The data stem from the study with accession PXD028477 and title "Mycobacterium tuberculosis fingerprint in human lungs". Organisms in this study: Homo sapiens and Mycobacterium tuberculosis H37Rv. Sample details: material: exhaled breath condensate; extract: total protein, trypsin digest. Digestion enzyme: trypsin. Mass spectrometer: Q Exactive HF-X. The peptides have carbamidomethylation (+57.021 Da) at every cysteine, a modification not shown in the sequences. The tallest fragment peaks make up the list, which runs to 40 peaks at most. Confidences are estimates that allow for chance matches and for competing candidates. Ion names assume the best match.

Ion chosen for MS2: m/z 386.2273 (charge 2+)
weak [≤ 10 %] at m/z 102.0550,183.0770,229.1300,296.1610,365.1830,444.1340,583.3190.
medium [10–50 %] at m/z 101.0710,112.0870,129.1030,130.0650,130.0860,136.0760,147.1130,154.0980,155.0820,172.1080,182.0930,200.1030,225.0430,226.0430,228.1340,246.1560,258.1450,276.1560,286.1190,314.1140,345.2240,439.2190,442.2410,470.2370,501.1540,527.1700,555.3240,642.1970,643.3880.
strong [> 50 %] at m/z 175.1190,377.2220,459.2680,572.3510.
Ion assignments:
101.0710,a1
112.0870,imm. R-NH3
172.1080,a2
175.1190,y1
182.0930,b2-H2O
183.0770,b2-NH3
200.1030,b2
228.1340,int LN
229.1300,y2-NH3
246.1560,y2
296.1610,b3-NH3
345.2240,y3
377.2220,precursor-H2O 2+
442.2410,y4-NH3
459.2680,y4
555.3240,y5-NH3
572.3510,y5
643.3880,y6
Suggested sequence: QALNVAR
Chance of being right: 0.99
PTMs: none
Elemental formula: C32H58N12O10
Precursor mass error: +0.2 ppm
Matched intensity: 57%
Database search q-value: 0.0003
Protein: Tryptophan synthase beta chain (trpB, P9WFX9)
Residues: 167-173
Organism: Mycobacterium tuberculosis
Residues whose order the peaks leave open: none